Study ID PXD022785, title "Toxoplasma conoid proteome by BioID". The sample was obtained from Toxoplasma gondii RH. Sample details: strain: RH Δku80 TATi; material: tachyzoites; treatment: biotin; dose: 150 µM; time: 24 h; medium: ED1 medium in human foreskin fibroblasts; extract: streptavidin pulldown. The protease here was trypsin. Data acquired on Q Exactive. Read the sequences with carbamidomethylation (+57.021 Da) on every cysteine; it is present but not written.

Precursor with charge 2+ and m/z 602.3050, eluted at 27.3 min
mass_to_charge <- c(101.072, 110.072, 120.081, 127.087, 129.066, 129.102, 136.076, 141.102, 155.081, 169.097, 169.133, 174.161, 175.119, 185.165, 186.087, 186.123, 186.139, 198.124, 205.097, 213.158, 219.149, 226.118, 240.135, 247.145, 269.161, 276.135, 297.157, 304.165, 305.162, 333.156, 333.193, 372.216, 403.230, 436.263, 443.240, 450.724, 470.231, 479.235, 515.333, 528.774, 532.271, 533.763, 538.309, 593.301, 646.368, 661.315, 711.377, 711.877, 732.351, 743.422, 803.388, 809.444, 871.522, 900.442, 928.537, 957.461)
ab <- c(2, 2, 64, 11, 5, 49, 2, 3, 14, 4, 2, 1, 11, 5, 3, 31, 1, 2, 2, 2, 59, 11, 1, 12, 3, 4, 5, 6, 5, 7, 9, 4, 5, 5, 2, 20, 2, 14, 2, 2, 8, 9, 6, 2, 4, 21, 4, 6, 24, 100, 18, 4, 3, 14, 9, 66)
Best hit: FVGPAAEEVER
Assignment confidence: 99%
PTMs: none | Monoisotopic mass: 1202.5932 Da | Precursor mass error: +1.9 ppm | Intensity explained: 57% | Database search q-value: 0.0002 | Source protein: Nuclear factor NF7 (BN1205_002980, B9QD54) | Organism: Toxoplasma gondii
Peaks accounted for: 175.12 (y(1)), 403.23 (y(3)), 532.27 (y(4)), 661.32 (y(5)), 732.35 (y(6)), 803.39 (y(7)), 450.72 (y(8)(2+)), 957.46 (y(9)), 479.24 (y(9)(2+)), 528.77 (y(10)(2+)), 247.15 (b(2)), 304.17 (b(3)), 900.44 (b(9)), 470.23 (y(9)-H2O(2+)), 219.15 (a(2)), 593.30 (precursor-H2O(2+)), 127.09 (internal-GP-CO), 141.10 (internal-PA-CO), 155.08 (internal-GP), 169.10 (internal-PA), 226.12 (internal-GPA), 240.14 (internal-PAA), 297.16 (internal-GPAA), 120.08 (imm(F))
Probable second peptide in the scan: GAFGKPMGLVAR [z=2] - 129.07 (b(2)), 276.14 (b(3)), 333.16 (b(4)), 515.33 (y(5)), 646.37 (y(6)), 743.42 (y(7)), 871.52 (y(8)), 928.54 (y(9))